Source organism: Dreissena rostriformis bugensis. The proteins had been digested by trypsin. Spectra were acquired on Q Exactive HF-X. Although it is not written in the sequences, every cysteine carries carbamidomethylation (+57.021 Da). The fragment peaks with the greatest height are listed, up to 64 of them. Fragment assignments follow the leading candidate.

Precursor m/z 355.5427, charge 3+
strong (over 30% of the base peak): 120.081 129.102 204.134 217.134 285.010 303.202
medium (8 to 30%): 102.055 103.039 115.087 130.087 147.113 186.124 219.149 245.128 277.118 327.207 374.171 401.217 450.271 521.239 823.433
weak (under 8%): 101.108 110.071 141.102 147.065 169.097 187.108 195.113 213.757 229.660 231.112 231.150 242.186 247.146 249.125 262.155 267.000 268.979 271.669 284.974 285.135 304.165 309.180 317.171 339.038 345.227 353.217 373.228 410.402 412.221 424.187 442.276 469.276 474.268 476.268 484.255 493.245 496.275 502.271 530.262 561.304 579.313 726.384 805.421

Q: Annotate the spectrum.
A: 147.11 -> y(1) +K, 204.13 -> y(2) +G, 303.20 -> y(3) +V, 450.27 -> y(4) +F, 579.31 -> y(5) +E, 726.38 -> y(6) +F, 823.43 -> y(7) +P, 412.22 -> y(7)^2, 476.27 -> y(8)^2 +K, 242.19 -> b(2) +LK, 129.10 -> y(1)-H2O, 130.09 -> y(1)-NH3, 186.12 -> y(2)-H2O, 187.11 -> y(2)-NH3, 561.30 -> y(5)-H2O, 805.42 -> y(7)-H2O, 469.28 -> b(4)-NH3, 304.17 -> internal-FVG, 374.17 -> internal-PFE, 424.19 -> internal-FEF, 521.24 -> internal-PFEF, 101.11 -> imm(K), 102.06 -> imm(E), 120.08 -> imm(F)

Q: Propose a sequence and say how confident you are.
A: LKPFEFVGK
Confidence: almost certain, 99%

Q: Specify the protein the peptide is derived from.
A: Catalase (DPMN_042125, A0A9D4D0J2, Dreissena polymorpha), residues 99 to 107 (shared; other genes: 3).

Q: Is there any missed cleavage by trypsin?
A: No missed sites.